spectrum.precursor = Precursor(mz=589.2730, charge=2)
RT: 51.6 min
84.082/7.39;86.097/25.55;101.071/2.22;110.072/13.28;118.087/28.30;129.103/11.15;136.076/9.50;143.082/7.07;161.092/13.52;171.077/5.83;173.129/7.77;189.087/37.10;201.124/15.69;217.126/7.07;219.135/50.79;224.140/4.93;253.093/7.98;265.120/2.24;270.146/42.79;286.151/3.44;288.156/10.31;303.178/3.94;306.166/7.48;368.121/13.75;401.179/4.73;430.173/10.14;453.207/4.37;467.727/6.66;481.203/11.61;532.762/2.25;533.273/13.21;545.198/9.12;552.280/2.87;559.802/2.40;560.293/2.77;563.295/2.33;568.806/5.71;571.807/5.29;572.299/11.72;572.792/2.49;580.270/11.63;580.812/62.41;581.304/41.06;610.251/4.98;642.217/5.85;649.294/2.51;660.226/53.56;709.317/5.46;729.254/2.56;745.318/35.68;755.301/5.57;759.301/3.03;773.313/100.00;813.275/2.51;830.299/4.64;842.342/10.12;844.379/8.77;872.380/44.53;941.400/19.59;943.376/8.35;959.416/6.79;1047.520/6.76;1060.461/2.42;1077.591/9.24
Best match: YEHDDIVSTV
Estimated probability: 99%
Molecular formula: C51H76N12O20; Precursor error: +1.3 ppm; Intensity explained: 62%; Species: Homo sapiens; Precursor neutral mass: 1176.531 Da; Order taken from the database: Y1-H3
Fragment assignments:
84.082/7.39 "unknown";86.097/25.55 "imm(L/I)";101.071/2.22 "unknown";110.072/13.28 "imm(H)";118.087/28.30 "y1";129.103/11.15 "unknown";136.076/9.50 "imm(Y)";143.082/7.07 "unknown";161.092/13.52 "internal-ST-CO";171.077/5.83 "internal-ST-H2O";173.129/7.77 "unknown";189.087/37.10 "internal-ST";201.124/15.69 "y2-H2O";217.126/7.07 "unknown";219.135/50.79 "y2";224.140/4.93 "unknown";253.093/7.98 "internal-HD";265.120/2.24 "a2";270.146/42.79 "unknown";286.151/3.44 "unknown";288.156/10.31 "y3-H2O";303.178/3.94 "unknown";306.166/7.48 "y3";368.121/13.75 "internal-HDD";401.179/4.73 "unknown";430.173/10.14 "b3";453.207/4.37 "unknown";467.727/6.66 "unknown";481.203/11.61 "internal-HDDI";532.762/2.25 "unknown";533.273/13.21 "unknown";545.198/9.12 "b4";552.280/2.87 "unknown";559.802/2.40 "unknown";560.293/2.77 "unknown";563.295/2.33 "unknown";568.806/5.71 "unknown";571.807/5.29 "unknown";572.299/11.72 "unknown";572.792/2.49 "unknown";580.270/11.63 "precursor-H2O^2";580.812/62.41 "unknown";581.304/41.06 "unknown";610.251/4.98 "unknown";642.217/5.85 "b5-H2O";649.294/2.51 "unknown";660.226/53.56 "b5";709.317/5.46 "unknown";729.254/2.56 "unknown";745.318/35.68 "a6";755.301/5.57 "b6-H2O";759.301/3.03 "unknown";773.313/100.00 "b6";813.275/2.51 "unknown";830.299/4.64 "unknown";842.342/10.12 "unknown";844.379/8.77 "unknown";872.380/44.53 "b7";941.400/19.59 "b8-H2O";943.376/8.35 "unknown";959.416/6.79 "b8";1047.520/6.76 "unknown";1060.461/2.42 "b9";1077.591/9.24 "unknown"

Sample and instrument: The sample was prepared from Homo sapiens. Experimental condition: extract: MHC class I immunoprecipitated peptides. No digest: the peptides were measured without adding a protease. Recorded on orbitrap.